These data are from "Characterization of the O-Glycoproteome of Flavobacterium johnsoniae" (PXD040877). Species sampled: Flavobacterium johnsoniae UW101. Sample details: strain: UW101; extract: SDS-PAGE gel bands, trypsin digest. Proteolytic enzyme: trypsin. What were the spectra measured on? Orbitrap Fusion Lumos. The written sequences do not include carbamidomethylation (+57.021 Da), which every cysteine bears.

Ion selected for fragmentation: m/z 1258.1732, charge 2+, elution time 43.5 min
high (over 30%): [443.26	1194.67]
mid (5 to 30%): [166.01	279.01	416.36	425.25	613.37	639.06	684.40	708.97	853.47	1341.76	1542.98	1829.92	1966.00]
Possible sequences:
1) ISEATVSGNTITFPNISVAGIPAGAK (about even)
Observed mass: 2514.332 Da
Fragment annotation:
  443.26 y5
  613.37 y7
  684.40 y8
  853.47 y10-NH3
  1194.67 y13
  1341.76 y14